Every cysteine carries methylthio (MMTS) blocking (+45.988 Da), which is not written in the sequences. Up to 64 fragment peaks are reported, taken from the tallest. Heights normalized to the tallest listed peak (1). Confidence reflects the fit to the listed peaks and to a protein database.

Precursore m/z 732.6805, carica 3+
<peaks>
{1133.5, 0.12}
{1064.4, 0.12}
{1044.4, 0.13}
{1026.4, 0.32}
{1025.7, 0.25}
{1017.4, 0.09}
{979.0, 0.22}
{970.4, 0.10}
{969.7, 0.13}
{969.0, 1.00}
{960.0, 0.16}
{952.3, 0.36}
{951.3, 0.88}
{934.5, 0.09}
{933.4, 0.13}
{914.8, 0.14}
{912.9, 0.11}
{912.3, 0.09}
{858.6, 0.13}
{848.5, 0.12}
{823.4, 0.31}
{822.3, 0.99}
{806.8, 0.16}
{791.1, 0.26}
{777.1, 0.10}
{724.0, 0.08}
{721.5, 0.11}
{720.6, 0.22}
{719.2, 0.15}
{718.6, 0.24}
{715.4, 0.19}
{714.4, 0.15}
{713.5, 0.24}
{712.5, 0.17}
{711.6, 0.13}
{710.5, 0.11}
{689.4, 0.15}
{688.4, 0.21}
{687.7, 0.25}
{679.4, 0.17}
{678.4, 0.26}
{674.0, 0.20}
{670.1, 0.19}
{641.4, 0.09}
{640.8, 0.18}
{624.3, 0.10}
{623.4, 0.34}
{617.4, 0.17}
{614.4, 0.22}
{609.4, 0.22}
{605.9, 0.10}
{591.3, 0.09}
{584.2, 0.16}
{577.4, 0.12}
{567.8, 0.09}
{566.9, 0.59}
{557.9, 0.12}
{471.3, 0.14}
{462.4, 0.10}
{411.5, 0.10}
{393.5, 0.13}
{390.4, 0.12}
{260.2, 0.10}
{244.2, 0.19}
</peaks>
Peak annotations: y2 (260.2); y5 (591.3); y6 (678.4); y8 (822.3); y9 (951.3); y10 (1064.4); y12^2 (640.8); y15^2 (806.8); y17^2 (914.8); y19^2 (979.0); b6 (584.2); b10 (1017.4); b11^2 (566.9); b12^2 (623.4); b19^2 (969.0); b20^2 (1025.7); y9-18 (933.4); y8 M+1 (823.4); y9-18 M+1 (934.5); y9 M+1 (952.3)
First choice: (pyro)-QKGATDKGFTDIESGSESDLK
Probability correct: 0.99
Alternatives: none
Modifications: cyclisation to pyroglutamate on the N-terminus; Calculated mass: 2195.0230 Da; Bonds covered: 12 of 20; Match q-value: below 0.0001; Measured neutral mass: 2195.020 Da

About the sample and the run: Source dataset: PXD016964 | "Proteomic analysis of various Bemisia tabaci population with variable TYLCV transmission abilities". The origin of the sample is Bemisia tabaci. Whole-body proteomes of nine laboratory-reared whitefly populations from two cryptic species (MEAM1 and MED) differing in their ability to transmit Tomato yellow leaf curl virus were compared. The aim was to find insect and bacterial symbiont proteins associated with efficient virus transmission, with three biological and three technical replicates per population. Sample conditions: material: whole adult insects; medium: cotton seedlings. The protease here was trypsin. Instrument of acquisition: LTQ Orbitrap Velos. Fragments were measured at unit resolution, so match them within 0.5 m/z.